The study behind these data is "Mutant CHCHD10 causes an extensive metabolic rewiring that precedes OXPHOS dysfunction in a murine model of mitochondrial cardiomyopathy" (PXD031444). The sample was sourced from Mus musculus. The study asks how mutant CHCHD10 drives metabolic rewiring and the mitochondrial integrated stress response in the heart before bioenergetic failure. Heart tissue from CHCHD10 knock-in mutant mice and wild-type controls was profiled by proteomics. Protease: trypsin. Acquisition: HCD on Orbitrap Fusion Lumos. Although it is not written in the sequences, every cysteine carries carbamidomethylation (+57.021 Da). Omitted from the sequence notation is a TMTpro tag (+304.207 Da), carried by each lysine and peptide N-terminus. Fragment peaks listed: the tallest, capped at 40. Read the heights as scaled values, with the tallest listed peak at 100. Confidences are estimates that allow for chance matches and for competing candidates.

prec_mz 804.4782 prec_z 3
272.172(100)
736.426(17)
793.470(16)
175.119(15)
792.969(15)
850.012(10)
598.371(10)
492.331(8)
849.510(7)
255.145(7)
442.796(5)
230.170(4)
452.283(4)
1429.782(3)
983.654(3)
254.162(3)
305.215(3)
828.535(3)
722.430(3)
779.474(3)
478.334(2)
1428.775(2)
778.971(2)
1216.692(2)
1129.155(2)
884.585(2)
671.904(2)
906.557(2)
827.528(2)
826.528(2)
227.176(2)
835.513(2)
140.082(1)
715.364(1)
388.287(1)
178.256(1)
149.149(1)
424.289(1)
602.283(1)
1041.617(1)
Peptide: FKVPDFELLLLTDPR - very strong
Modifications: only the fixed ones; Chemical formula: C102[13C]14H185N21[15N]4O29; Bond coverage: 10 of 14; Precursor neutral mass: 2410.413 Da; Residues whose order the peaks leave open: P4-D5, L10-D13
Peak identities:
175.119  y1
227.176  internal LL
254.162  y2-H2O
255.145  y2-NH3
272.172  y2
305.215  tag ion
424.289  a1
442.796  b2^2
452.283  b1
492.331  b3^2
598.371  b5^2
602.283  internal PDFEL
671.904  b6^2
715.364  internal PDFELL
736.426  b7^2
792.969  b8^2
793.470  b8^2 13C
849.510  b9^2
850.012  b9^2 13C
884.585  b2
983.654  b3
1216.692  y10
1428.775  y12
1429.782  y12 13C